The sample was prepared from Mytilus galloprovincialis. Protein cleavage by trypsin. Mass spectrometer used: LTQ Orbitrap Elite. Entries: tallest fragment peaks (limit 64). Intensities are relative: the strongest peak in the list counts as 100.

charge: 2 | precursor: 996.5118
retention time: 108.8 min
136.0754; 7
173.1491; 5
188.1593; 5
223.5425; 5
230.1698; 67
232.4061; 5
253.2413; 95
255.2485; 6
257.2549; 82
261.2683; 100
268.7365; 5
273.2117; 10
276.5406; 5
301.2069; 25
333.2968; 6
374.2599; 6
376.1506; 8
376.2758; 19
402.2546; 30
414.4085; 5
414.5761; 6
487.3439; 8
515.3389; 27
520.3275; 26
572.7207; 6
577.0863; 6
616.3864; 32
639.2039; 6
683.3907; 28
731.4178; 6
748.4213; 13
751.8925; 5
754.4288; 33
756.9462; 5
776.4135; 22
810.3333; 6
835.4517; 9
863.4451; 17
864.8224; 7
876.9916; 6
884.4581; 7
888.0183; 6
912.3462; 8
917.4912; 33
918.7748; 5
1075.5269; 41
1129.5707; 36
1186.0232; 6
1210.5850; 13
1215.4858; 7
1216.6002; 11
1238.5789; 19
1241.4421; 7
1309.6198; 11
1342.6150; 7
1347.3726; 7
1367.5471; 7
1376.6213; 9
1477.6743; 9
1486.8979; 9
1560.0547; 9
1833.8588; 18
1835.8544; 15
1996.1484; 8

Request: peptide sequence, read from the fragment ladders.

A neutral mass of 1991.009 Da follows from the precursor at m/z 996.5118 with charge 2+.

From the C-terminus, the y series, with water plus one proton (19.018) as its origin:
y1 376.2758: +357.2580 = K(+229.16)
y3 520.3275: +144.0517 = maybe G + S; order not shown
y4 683.3907: +163.0632 = Y
y5 754.4288: +71.0381 = A
y6 917.4912: +163.0624 = Y
y8 1129.5707: +212.0795 = maybe D + P; order not shown
y9 1216.6002: +87.0295 = S
y10 1376.6213: +160.0211 = C(+57.02)
y11 1477.6743: +101.0530 = T
Final y -> MH+: 514.34 = a gap, left open

The b series goes from the N-terminus, and its starting value is a proton (1.007):
b1 301.2069: +300.1996 = A with the terminal +229.16
b2 402.2546: +101.0477 = T
b3 515.3389: +113.0843 = L/I
b4 616.3864: +101.0475 = T
b5 776.4135: +160.0271 = C(+57.02)
b6 863.4451: +87.0316 = S
b8 1075.5269: +212.0818 = maybe D + P; order not shown
b9 1238.5789: +163.0520 = Y
b10 1309.6198: +71.0409 = A

Reading, N- to C-terminus: [TMT6plex]-ATLTC[Carbamidomethyl]S[gap 212.0818]YAY[gap 144.0517]K[TMT6plex] (unresolved stretches are given as masses). I and L are not distinguished.

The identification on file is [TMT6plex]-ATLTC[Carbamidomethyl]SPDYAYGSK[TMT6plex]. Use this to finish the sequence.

PD accounts for the 212.0818 gap (calc. 212.080).
GS accounts for the 144.0517 gap (calc. 144.053).
Its calculated mass is 1991.008 Da, and the precursor gives 1991.009.

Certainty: 99%
Fragment ions:
m/z 376.2758: y1
m/z 520.3275: y3
m/z 683.3907: y4
m/z 754.4288: y5
m/z 917.4912: y6
m/z 1129.5707: y8
m/z 1216.6002: y9
m/z 1376.6213: y10
m/z 1477.6743: y11
m/z 301.2069: b1
m/z 402.2546: b2
m/z 515.3389: b3
m/z 616.3864: b4
m/z 776.4135: b5
m/z 863.4451: b6
m/z 1075.5269: b8
m/z 1238.5789: b9
m/z 1309.6198: b10
m/z 273.2117: a1
m/z 374.2599: a2
m/z 487.3439: a3
m/z 748.4213: a5
m/z 835.4517: a6
m/z 376.1506: internal-PDY
m/z 136.0754: immonium Y
m/z 230.1698: whole tag